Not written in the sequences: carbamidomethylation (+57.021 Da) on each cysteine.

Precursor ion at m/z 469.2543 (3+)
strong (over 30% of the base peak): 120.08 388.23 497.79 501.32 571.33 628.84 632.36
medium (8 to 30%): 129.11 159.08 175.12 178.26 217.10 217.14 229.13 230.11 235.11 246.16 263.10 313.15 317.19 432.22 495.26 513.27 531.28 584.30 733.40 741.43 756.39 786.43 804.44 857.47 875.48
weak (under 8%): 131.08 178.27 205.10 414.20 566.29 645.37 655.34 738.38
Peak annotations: 175.12 -> y(1) +R, 246.16 -> y(2) +A, 317.19 -> y(3) +A, 388.23 -> y(4) +A, 501.32 -> y(5) +I, 632.36 -> y(6) +M, 733.40 -> y(7) +T, 804.44 -> y(8) +A, 875.48 -> y(9) +A, 159.08 -> b(2) +TG, 230.11 -> b(3) +A, 531.28 -> b(6) +TTV, 229.13 -> y(2)-17, 786.43 -> y(8)-18, 857.47 -> y(9)-18, 313.15 -> b(4)-18, 414.20 -> b(5)-18, 513.27 -> b(6)-18, 584.30 -> b(7)-18, 655.34 -> b(8)-18, 756.39 -> b(9)-18, 131.08 -> a(2)
Candidates, best first: {"TGATTVAATMIAAAR": "99%"}
PTMs: none
Matched intensity: 59%
Bonds covered: 11 of 14
Protein match: Pseudouridine-5'-phosphate glycosidase (psuG, Q2K7T1)
Observed mass: 1404.741 Da
Residues the ladder does not order: T1-G2, T4-V6

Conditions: Species: Rhizobium etli CFN 42. Sample conditions: strain: CFN42; material: free-living cells; setting: free-living culture; time: 6 h growth; medium: minimal medium with ammonium chloride and succinate. The proteins had been digested by trypsin. Instrument: LTQ (fragmentation by HCD).